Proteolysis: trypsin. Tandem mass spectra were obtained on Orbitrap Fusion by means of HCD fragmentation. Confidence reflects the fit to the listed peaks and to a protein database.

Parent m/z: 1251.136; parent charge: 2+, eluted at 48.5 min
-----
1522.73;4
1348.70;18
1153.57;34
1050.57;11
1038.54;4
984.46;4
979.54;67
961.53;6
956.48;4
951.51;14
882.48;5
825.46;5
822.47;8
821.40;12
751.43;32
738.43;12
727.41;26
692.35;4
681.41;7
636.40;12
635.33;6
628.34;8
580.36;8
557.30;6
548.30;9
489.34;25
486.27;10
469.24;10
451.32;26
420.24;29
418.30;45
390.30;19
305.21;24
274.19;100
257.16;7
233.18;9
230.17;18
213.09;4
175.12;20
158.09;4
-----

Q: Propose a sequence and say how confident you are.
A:
- [+304.2071]-IAFDAESDPSNAPGSGTEK[+304.2071]	0.99

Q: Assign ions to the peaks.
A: internal-DP at 213.09 | whole tag at 305.21 | a(1) at 390.30 | b(1) at 418.30 | y(1) at 451.32 | b(2) at 489.34 | y(2) at 580.36 | b(3) at 636.40 | y(3) at 681.41 | y(4) at 738.43 | b(4) at 751.43 | b(5) at 822.47 | y(5) at 825.46 | y(6) at 882.48 | b(6) at 951.51 | y(7)-H2O at 961.53 | y(7) at 979.54 | b(7) at 1038.54 | y(8) at 1050.57 | b(8) at 1153.57 | y(11) at 1348.70 | b(12) at 1522.73
Likely also present: [+304.2071]-DQSGEYEC[+57.0215]SALNDVAAPDVR, charge 2, m/z 1250.58; its peaks: y(1) at 175.12 | y(2) at 274.19 | y(4) at 486.27 | b(2) at 548.30 | y(5) at 557.30 | y(6) at 628.34 | b(3) at 635.33 | b(4) at 692.35 | y(7) at 727.41 | b(5) at 821.40 | y(9) at 956.48 | b(6) at 984.46